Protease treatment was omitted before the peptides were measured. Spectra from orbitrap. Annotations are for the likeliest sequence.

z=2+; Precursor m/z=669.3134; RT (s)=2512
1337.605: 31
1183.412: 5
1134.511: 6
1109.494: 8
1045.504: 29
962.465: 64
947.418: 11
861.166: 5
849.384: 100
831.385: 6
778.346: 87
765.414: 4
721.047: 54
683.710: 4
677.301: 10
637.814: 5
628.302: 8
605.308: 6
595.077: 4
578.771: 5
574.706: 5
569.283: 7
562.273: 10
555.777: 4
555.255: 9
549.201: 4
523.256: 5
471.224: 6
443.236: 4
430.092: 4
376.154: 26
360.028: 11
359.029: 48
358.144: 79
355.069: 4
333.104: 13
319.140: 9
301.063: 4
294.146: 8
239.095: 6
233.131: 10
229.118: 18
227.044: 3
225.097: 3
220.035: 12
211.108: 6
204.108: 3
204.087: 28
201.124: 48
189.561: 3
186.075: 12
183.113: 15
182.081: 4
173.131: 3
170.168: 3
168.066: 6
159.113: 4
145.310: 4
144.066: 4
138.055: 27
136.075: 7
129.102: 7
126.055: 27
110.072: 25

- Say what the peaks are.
  y_1 at 182.081 | y_2 at 319.140 | y_4 at 562.273 | y_5 at 677.301 | y_6 at 778.346 | y_7 at 849.384 | y_8 at 962.465 | y_9 at 1109.494 | y_9++ at 555.255 | b_2 at 229.118 | b_3 at 376.154 | b_10++ at 578.771 | y_9-CH4SO at 1045.504 | y_9-CH4SO++ at 523.256 | b_2-H2O at 211.108 | b_3-H2O at 358.144 | b_4-H2O at 471.224 | a_2 at 201.124 | prec at 1337.605 | internal SH at 225.097 | imm. H at 110.072 | imm. Y at 136.075

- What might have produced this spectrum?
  {"EVM(ox)LATDRSHY": "near certain"}

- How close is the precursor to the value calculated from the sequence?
  Calculation gives m/z 669.3114, hence an error of +3.1 ppm.

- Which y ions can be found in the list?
  y1, y2, y4, y5, y6, y7, y8 and y9.

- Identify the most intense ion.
  m/z 849.384 is labelled y_7, which refers to the last 7 residues (ATDRSHY), charge 1+.